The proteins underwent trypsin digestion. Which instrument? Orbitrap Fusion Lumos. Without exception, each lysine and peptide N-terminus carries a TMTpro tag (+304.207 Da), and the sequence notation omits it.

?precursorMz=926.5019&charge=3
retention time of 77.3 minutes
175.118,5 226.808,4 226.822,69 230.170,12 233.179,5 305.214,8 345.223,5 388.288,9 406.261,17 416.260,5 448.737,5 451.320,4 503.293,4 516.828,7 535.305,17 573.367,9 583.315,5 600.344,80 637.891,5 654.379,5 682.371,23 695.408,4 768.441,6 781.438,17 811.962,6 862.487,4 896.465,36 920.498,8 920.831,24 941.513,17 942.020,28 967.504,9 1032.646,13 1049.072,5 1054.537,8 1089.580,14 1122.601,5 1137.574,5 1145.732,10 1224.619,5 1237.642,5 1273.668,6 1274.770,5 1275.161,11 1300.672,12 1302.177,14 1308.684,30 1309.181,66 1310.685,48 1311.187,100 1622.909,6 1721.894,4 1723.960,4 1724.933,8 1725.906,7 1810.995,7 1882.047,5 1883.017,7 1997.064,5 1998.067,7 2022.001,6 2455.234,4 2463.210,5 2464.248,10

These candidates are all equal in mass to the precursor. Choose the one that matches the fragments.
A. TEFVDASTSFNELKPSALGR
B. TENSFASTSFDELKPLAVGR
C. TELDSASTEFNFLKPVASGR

TEFVDASTSFNELKPSALGR (A).

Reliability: 99%
Peak annotations:
175.118,y1
305.214,tag ion
345.223,y3
406.261,b1
416.260,y4
503.293,y5
516.828,y7 2+
535.305,b2
573.367,y8 2+
583.315,y6-NH3
600.344,y6
637.891,y9 2+
654.379,a3
682.371,b3
768.441,y11 2+
781.438,b4
811.962,y12 2+
862.487,y13 2+
896.465,b5
920.498,precursor-H2O 3+
920.831,precursor-NH3 3+
941.513,y15 2+
942.020,y15 2+ iso1
967.504,b6
1032.646,y7
1054.537,b7
1089.580,b14 2+
1137.574,b8-H2O
1145.732,y8
1224.619,b9-H2O
1273.668,b18 2+
1274.770,y9
1302.177,b19 2+
1622.909,y12
1723.960,y13
1810.995,y14
1882.047,y15
1997.064,y16
1998.067,y16 iso1